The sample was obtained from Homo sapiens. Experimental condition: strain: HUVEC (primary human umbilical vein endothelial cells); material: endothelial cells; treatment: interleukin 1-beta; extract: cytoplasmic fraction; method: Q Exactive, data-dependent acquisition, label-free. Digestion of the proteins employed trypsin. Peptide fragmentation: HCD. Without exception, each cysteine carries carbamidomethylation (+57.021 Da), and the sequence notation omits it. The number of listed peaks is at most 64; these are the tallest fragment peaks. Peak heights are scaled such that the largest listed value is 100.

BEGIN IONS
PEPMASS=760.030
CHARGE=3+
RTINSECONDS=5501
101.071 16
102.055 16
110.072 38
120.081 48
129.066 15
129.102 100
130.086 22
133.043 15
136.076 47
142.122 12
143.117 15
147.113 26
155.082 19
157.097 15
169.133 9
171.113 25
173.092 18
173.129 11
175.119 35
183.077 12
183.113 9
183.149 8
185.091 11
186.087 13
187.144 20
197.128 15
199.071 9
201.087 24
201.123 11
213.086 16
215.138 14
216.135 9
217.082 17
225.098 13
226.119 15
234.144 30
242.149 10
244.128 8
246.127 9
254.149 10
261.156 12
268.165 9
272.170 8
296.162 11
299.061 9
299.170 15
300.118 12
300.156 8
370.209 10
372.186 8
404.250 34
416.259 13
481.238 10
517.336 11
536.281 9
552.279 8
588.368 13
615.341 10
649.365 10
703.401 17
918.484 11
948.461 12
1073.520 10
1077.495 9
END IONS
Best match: EALGQAGVSETDN(+0.98)SSQDALGLSK (more likely than not, 75%); alternatively EALGQAGVSETDNSSQDALGLSK as its M+1 isotope (less likely, 15%); alternatively another sequence or form (less likely, 10%)
The 1 Da shift has two readings: isotope or deamidation.
Source protein: Liprin-alpha-1 (PPFIA1, Q13136)
Measured neutral mass: 2277.068 Da
Peak annotations (first sequence):
| m/z | ion |
|---|---|
| 147.11 | y1 |
| 234.14 | y2 |
| 404.25 | y4 |
| 517.34 | y5 |
| 588.37 | y6 |
| 703.40 | y7 |
| 918.48 | y9 |
| 201.09 | b2 |
| 129.10 | y1-18 |
| 130.09 | y1-17 |
| 216.14 | y2-18 |
| 183.08 | b2-18 |
| 296.16 | b3-18 |
| 481.24 | b5-18 |
| 552.28 | b6-18 |
| 102.06 | a1 |
| 173.09 | a2 |
| 226.12 | internal GVS-18 |
| 242.15 | internal ALG |
| 244.13 | internal GVS |
| 299.17 | internal LGQ |
| 300.16 | internal DAL |
| 370.21 | internal ALGQ |
| 101.07 | immonium Q |